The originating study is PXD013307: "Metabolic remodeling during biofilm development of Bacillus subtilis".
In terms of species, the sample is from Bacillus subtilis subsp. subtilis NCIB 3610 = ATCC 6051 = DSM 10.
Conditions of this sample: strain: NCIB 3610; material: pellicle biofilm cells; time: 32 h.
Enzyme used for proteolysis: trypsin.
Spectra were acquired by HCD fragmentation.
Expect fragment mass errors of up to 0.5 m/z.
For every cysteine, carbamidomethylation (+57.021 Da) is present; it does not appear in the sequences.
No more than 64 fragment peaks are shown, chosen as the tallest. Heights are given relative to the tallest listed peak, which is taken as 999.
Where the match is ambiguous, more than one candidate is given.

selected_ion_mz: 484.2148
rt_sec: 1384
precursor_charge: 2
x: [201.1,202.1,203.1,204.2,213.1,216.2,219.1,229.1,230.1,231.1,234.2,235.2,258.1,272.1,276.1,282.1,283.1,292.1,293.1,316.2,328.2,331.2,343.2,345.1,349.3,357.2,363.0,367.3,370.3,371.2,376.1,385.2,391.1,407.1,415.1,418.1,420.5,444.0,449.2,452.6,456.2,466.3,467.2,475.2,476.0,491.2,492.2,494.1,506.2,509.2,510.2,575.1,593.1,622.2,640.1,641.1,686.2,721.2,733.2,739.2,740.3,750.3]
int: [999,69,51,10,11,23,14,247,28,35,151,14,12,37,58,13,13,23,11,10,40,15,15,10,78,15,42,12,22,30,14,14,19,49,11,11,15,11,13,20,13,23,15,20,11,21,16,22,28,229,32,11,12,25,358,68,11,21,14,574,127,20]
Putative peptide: DIVMCDSK (99%)
Elemental formula: C38H66N10O15S2
Matched intensity: 76%
Organism: Bacillus subtilis
Neutral mass: 966.415 Da
Order taken from the database: D1-I2, S7-K8
Ion assignments: 234.2 is y(2) +SK, 349.3 is y(3) +D, 509.2 is y(4) +C, 640.1 is y(5) +M, 739.2 is y(6) +V, 370.3 is y(6)(2+), 229.1 is b(2) +DI, 328.2 is b(3) +V, 216.2 is y(2)-18, 491.2 is y(4)-18, 622.2 is y(5)-18, 721.2 is y(6)-18, 201.1 is a(2), 510.2 is y(4) M+1, 641.1 is y(5) M+1, 740.3 is y(6) M+1